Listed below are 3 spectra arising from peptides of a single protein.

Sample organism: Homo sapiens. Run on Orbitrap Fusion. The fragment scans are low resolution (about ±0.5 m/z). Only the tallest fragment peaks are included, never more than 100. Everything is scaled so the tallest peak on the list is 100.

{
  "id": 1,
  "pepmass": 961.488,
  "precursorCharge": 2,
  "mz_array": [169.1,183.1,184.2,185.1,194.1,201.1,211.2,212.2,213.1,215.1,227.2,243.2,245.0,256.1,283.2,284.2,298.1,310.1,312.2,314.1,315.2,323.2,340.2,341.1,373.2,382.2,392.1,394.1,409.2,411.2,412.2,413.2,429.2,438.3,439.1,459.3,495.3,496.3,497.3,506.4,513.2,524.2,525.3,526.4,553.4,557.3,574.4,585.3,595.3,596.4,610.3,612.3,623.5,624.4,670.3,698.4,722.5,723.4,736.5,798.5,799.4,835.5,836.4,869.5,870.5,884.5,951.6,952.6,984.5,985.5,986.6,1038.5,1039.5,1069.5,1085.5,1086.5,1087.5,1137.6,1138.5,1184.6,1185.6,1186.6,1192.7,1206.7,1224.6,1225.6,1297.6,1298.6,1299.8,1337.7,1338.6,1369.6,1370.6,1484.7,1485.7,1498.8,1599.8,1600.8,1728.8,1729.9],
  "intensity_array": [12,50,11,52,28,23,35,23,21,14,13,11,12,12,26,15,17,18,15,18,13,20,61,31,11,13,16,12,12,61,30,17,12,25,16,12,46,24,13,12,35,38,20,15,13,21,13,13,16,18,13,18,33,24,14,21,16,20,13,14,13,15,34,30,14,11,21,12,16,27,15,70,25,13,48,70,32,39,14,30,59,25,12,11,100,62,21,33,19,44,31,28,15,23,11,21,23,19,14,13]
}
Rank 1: GK[Label:13C(6)15N(2)]EDFLSVSDIIDYFR[Label:13C(6)15N(4)], 99%
Peak assignments: 185.1: y1 | 194.1: b2 | 314.1: y2-H2O | 323.2: b3 | 438.3: b4 | 495.3: y3 | 557.3: a5 | 585.3: b5 | 610.3: y4 | 670.3: a6 | 698.4: b6 | 723.4: y5 | 836.4: y6 | 884.5: b8 | 951.6: y7 | 1038.5: y8 | 1039.5: y8 M+1 | 1069.5: b10-NH3 | 1086.5: b10 | 1087.5: b10 M+1 | 1137.6: y9 | 1138.5: y9 M+1 | 1224.6: y10 | 1225.6: y10 M+1 | 1337.7: y11 | 1338.6: y11 M+1 | 1484.7: y12 | 1485.7: y12 M+1 | 1599.8: y13 | 1600.8: y13 M+1 | 1728.8: y14 | 1729.9: y14 M+1

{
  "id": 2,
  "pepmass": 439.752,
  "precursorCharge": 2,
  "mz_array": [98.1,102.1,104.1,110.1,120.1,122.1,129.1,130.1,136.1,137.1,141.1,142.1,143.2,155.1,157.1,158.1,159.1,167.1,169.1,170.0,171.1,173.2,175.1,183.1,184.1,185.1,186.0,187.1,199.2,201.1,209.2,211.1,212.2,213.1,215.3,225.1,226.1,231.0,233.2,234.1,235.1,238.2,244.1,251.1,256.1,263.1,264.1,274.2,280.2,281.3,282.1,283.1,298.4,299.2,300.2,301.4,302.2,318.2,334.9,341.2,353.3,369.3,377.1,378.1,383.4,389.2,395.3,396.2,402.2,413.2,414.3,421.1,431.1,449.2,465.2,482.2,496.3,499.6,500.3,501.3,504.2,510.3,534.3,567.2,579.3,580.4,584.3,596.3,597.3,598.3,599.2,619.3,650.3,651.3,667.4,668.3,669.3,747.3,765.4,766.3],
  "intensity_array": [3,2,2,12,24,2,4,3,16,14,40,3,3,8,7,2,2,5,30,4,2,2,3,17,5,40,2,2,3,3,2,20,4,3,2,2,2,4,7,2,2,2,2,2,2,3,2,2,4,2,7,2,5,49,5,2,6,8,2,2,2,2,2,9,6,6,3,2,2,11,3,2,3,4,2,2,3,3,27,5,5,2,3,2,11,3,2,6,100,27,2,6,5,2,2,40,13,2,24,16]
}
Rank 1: LPAPSIDR[Label:13C(6)15N(4)], 99%
Peak assignments: 167.1: y1-H2O | 183.1: a2 | 185.1: y1 | 211.1: b2 | 299.2: y5²⁺ | 300.2: y2 | 413.2: y3 | 414.3: y3 M+1 | 482.2: y4-H2O | 500.3: y4 | 501.3: y4 M+1 | 579.3: b6 or y5-H2O | 597.3: y5 | 598.3: y5 M+1 | 650.3: y6-H2O | 668.3: y6 | 669.3: y6 M+1 | 765.4: y7

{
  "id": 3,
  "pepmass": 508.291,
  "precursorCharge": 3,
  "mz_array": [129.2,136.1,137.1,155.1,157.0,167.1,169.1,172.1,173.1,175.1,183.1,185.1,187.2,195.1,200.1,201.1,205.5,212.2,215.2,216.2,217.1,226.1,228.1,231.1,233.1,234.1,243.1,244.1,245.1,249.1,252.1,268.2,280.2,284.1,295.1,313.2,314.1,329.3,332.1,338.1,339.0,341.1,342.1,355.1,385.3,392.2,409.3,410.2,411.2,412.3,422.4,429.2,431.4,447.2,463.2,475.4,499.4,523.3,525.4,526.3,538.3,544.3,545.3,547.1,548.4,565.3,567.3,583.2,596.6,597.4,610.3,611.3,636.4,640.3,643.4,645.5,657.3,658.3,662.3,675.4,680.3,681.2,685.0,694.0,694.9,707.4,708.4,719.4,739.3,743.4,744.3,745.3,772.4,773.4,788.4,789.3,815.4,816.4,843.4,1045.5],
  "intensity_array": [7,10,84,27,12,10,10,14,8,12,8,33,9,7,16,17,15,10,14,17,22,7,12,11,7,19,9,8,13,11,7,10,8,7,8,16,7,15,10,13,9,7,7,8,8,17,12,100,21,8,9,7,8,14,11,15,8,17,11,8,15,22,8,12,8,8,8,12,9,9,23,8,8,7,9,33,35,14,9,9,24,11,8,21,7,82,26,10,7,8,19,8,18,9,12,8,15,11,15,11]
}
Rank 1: K[Label:13C(6)15N(2)]PPFSDK[Label:13C(6)15N(2)]PSIPAGR[Label:13C(6)15N(4)], 99%
Peak assignments: 167.1: y1-H2O | 185.1: y1 | 216.2: b2-H2O | 217.1: b2-NH3 | 234.1: b2 | 295.1: y3-H2O | 313.2: y3 | 392.2: y4-H2O | 410.2: y4 | 411.2: y4 M+1 | 422.4: y8²⁺ | 523.3: y5 | 565.3: b5 | 610.3: y6 | 611.3: y6 M+1 | 645.5: y12²⁺ | 662.3: b6-H2O | 680.3: b6 | 681.2: b6 M+1 | 694.0: y13²⁺ | 707.4: y7 | 708.4: y7 M+1 | 843.4: y8 | 1045.5: y10

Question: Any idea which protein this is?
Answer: Lymphocyte cytosolic protein 2 (LCP2, Q13094).

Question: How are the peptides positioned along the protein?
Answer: LPAPSIDR (230-237), KPPFSDKPSIPAGR (260-273), GKEDFLSVSDIIDYFR (491-506).

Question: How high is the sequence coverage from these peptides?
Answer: 38/533 residues (7%).